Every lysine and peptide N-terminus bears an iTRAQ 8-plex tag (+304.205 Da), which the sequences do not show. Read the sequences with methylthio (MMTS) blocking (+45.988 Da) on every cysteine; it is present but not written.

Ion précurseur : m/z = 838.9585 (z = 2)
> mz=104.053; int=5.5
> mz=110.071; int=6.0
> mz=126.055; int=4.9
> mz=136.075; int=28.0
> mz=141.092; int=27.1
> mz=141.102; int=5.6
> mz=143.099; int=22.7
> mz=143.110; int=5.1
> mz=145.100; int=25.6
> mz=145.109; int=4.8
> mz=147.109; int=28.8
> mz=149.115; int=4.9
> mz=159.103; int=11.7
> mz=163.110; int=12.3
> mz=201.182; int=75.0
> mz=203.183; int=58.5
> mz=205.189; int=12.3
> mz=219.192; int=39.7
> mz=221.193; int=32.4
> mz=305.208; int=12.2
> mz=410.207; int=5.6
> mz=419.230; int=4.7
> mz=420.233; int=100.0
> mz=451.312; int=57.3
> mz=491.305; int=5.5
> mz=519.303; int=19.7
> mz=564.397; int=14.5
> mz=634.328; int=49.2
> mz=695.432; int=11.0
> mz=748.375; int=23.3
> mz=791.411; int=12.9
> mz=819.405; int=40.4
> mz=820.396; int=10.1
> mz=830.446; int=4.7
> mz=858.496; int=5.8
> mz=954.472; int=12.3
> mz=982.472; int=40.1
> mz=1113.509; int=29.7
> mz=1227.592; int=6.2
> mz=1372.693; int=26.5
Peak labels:
104.053,imm(M)
136.075,imm(Y)
305.208,tag ion
420.233,b1
451.312,y1
491.305,a2
519.303,b2
564.397,y2
634.328,b3
695.432,y3
748.375,b4
791.411,a5
819.405,b5
830.446,prec-NH3 2+
858.496,y4
954.472,a6
982.472,b6
1113.509,b7
Candidates, best first:
  DVDNAYMIK, 99%
Mods: only the fixed ones
Chemical formula: C60[13C]14H121N17[15N]2O22S
Theoretical neutral mass: 1675.9065 Da
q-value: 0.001
Protein's organism: Homo sapiens
Precursor neutral mass: 1675.902 Da

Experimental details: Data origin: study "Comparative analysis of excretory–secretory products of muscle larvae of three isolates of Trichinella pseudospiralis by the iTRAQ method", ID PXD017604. The sample comes from Trichinella pseudospiralis. The peptides result from digestion with trypsin. Mass spectrometer used: Q Exactive.